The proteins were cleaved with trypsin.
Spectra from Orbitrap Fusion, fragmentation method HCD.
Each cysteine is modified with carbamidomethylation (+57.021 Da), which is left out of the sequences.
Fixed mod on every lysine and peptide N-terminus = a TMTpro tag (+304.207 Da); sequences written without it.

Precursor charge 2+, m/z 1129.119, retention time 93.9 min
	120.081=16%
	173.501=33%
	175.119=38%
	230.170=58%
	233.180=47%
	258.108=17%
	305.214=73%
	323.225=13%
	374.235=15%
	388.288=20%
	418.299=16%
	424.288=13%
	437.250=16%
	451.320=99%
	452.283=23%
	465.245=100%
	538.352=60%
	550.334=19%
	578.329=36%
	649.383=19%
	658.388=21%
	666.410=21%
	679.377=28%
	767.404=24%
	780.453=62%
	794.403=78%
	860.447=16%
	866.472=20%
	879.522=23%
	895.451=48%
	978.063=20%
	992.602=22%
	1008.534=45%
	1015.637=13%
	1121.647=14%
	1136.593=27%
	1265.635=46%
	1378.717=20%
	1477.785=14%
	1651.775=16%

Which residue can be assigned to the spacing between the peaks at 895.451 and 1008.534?
A residue mass of 113.084, that of leucine or isoleucine (L/I), matches the observed gap of 113.083.

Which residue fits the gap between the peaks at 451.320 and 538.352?
Difference 87.032, in line with serine (S) (residue mass 87.032).

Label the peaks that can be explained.
465.245: b1, 451.320: y1, 794.403: b4, 305.214: whole tag, 780.453: y4, 538.352: y2, 895.451: b5, 1265.635: b8, 1008.534: b6, 578.329: b2, 679.377: b3, 1136.593: b7, 879.522: y5, 992.602: y6, 666.410: y3, 1378.717: b9, 550.334: a2, 649.383: y3-NH3, 258.108: QE internal, 437.250: a1, 1121.647: y7, 1477.785: b10

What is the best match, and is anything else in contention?
CITDTLQELVNQSK
Confidence in the match: 99%
Likely also present: FWEVISDEHGIDPSGNYVGDSDLQLER, charge 3, m/z 1127.87; its peaks: 175.119: y1, 658.388: y5, 767.404: b3, 860.447: y7, 866.472: b4